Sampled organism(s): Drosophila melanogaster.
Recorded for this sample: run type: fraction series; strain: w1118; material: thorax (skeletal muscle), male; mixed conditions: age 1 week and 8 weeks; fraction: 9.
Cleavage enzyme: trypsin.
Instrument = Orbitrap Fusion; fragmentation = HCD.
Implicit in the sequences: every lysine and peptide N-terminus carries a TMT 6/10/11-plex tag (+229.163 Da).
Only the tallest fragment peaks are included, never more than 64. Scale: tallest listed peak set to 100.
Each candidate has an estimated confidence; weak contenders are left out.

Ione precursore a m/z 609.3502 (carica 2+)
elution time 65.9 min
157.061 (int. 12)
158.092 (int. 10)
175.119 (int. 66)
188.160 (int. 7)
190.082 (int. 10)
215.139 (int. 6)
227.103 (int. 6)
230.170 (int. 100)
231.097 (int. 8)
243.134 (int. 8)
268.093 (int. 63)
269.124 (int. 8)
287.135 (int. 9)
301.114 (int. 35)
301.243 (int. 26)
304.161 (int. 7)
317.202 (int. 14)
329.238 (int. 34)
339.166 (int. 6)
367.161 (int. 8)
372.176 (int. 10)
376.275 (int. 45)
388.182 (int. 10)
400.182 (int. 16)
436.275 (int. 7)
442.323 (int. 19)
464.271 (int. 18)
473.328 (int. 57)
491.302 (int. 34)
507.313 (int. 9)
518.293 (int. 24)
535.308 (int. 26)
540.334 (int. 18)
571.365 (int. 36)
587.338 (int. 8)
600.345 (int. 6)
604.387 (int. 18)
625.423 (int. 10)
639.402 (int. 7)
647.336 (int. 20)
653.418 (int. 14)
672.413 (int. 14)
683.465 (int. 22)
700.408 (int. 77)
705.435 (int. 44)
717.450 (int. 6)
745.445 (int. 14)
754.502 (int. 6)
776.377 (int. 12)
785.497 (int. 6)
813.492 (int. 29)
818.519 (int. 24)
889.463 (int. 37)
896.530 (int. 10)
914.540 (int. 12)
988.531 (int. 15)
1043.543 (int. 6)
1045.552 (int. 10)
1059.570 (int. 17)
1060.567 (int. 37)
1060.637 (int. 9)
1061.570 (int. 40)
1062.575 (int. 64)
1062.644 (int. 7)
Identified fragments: 175.119 (y1 +R); 304.161 (y2 +E); 518.293 (y4 +LT); 647.336 (y5 +E); 776.377 (y6 +E); 889.463 (y7 +L); 329.238 (b1 +V); 442.323 (b2 +L); 571.365 (b3 +E); 700.408 (b4 +E); 813.492 (b5 +L); 914.540 (b6 +T); 158.092 (y1-NH3); 287.135 (y2-NH3); 388.182 (y3-NH3); 896.530 (b6-H2O); 301.243 (a1); 672.413 (a4); 785.497 (a5); 600.345 (p-H2O 2+); 372.176 (int. LEE); 230.170 (whole tag)
Peptide call: VLEELTER [confident]
Mods: only the fixed ones; Molecular formula: C50[13C]4H93N12[15N]O18; Calculated mass: 1216.6866 Da; Precursor error: -0.6 ppm; Bonds covered: 7 of 7; Protein match: FI17814p1 (plx, E1JJ52); Residues: 1328-1335; Measured neutral mass: 1216.686 Da